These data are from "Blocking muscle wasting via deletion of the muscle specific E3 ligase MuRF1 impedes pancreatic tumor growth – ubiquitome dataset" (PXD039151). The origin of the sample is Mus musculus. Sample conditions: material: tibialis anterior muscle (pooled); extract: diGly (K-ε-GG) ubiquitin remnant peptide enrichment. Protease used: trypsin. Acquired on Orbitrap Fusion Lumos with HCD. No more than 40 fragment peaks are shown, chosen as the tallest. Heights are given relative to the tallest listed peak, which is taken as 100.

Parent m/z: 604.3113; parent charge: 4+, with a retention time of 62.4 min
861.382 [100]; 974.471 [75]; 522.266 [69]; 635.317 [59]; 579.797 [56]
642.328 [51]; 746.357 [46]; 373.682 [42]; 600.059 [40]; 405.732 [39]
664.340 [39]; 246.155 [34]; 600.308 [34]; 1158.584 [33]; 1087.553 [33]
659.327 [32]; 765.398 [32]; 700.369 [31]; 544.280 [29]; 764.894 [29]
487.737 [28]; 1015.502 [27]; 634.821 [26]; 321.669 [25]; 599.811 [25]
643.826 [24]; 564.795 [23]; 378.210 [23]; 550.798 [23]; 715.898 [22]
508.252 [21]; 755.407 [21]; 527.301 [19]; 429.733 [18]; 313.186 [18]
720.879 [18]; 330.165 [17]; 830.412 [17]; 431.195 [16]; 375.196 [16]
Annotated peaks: 246.155 = y2; 313.186 = internal LQA; 321.669 = b5^2; 330.165 = y5^2; 373.682 = y6^2; 375.196 = y3; 378.210 = b6^2; 431.195 = y7^2; 487.737 = y8^2; 508.252 = b8^2; 522.266 = y4; 527.301 = b4; 544.280 = y9^2; 564.795 = b9^2; 579.797 = y10^2; 599.811 = prec-H2O^4; 600.059 = prec-NH3^4; 600.308 = prec-NH3^4 M+1; 634.821 = y11-H2O^2; 635.317 = y11-NH3^2; 642.328 = b5; 643.826 = y11^2; 659.327 = y5; 664.340 = b11^2; 700.369 = y12^2; 720.879 = b12^2; 746.357 = y6; 755.407 = b6; 764.894 = y13^2; 765.398 = y13^2 M+1; 830.412 = y14^2; 861.382 = y7; 974.471 = y8; 1015.502 = b8; 1087.553 = y9; 1158.584 = y10
Possible identities: {"RQNKDLMELQALIDSHFEAR": "99%"}
Modified residues: none
Elemental formula: C103H168N32O33S
Error: -0.5 ppm
Explained intensity: 92%
Backbone bonds with an ion: 15 of 19
Source protein: Troponin T, fast skeletal muscle (Tnnt3, Q9QZ47)
Position in protein: 77-96
Protein's organism: Mus musculus
Order not fixed by the main ion series: R1-K4, A19-R20